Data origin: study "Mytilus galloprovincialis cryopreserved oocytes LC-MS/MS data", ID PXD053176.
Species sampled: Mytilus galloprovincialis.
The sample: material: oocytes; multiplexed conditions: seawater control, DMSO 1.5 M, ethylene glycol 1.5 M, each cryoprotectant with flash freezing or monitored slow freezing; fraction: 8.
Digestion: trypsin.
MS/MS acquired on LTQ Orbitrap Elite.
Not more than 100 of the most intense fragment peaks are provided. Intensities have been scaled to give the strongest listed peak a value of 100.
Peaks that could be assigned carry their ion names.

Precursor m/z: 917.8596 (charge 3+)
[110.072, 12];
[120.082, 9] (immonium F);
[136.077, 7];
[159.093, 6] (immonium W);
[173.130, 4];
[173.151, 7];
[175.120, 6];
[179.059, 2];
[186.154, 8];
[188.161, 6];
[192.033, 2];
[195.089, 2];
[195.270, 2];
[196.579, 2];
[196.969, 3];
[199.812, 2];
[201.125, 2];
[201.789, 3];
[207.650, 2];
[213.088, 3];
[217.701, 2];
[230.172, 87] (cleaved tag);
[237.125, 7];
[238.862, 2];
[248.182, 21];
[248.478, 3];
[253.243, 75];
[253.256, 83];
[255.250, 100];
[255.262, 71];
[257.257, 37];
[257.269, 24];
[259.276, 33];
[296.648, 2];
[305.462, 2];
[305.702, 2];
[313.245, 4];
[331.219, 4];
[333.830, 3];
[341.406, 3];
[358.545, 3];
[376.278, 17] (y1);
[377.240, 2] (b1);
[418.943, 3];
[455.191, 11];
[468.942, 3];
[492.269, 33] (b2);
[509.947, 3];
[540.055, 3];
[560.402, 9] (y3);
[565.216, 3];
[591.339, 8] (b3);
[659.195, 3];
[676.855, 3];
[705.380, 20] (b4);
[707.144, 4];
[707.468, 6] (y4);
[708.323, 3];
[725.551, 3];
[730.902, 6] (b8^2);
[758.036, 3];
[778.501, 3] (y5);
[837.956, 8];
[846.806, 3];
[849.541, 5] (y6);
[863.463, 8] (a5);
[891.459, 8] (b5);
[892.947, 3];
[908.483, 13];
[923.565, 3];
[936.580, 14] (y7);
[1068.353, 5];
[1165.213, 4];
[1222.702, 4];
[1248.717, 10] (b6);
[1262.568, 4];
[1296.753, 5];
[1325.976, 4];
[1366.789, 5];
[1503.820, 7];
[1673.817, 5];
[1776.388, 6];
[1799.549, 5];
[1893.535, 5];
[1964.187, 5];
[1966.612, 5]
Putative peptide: [TMT6plex]-FDVNWK[TMT6plex]PDNQISAAFALK[TMT6plex]
Confidence in the match: 99%
Monoisotopic mass: 2750.5364 Da; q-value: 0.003; Protein: Uncharacterized protein (MGAL_10B061816, A0A8B6HNF3); Taxon: Mytilus galloprovincialis; Measured neutral mass: 2750.557 Da; Specificity: one end was not made by the enzyme; Stretches of unproven order: P7-D8, N9-I11, A16-L17